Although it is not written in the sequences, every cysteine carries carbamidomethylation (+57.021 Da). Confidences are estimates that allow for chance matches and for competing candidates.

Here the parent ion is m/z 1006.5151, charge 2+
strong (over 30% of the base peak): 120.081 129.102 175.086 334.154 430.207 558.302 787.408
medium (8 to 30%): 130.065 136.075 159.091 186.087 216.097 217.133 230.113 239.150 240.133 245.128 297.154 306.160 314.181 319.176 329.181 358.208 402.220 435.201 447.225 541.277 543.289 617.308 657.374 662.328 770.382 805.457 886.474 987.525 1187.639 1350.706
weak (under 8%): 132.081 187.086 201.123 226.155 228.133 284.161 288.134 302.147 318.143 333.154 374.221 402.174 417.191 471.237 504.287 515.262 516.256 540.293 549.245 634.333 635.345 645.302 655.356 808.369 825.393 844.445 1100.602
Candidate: FWTNLYSLTVPFGQKPN (0.99)
PTMs: none | Chemical formula: C97H138N22O25 | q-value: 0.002 | Measured neutral mass: 2011.016 Da | Order not shown by the fragments: F1-W2, P11-F12, G13-Q14, P16-N17
Labelled peaks: 120.081 is F immonium; 136.075 is Y immonium; 159.091 is W immonium; 186.087 is int. GQ; 201.123 is int. SL; 216.097 is int. TN; 217.133 is int. PF-CO; 226.155 is int. KP; 228.133 is int. NL; 230.113 is y2; 245.128 is int. PF; 288.134 is int. WT; 302.147 is int. PFG; 306.160 is a2; 314.181 is int. GQK; 329.181 is int. TNL; 333.154 is int. FGQ; 334.154 is b2; 358.208 is y3; 402.174 is int. WTN; 417.191 is b3-H2O; 430.207 is int. PFGQ; 435.201 is b3; 515.262 is int. WTNL; 543.289 is y5; 549.245 is b4; 558.302 is int. PFGQK; 634.333 is a5; 645.302 is b5-NH3; 655.356 is int. PFGQKP; 662.328 is b5; 770.382 is y7-NH3; 787.408 is y7; 808.369 is b6-NH3; 825.393 is b6; 886.474 is y8; 987.525 is y9; 1100.602 is y10; 1187.639 is y11; 1350.706 is y12

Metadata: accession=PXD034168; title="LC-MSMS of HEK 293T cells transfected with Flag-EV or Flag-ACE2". The sample originates from Homo sapiens. Sample details: strain: HEK293T; material: cell lysate; genotype: Flag-ACE2 overexpression; treatment: bait: Flag-ACE2; extract: anti-FLAG M2 immunoprecipitation, whole gel lane. Digestion: trypsin. These are HCD spectra acquired on Q Exactive HF.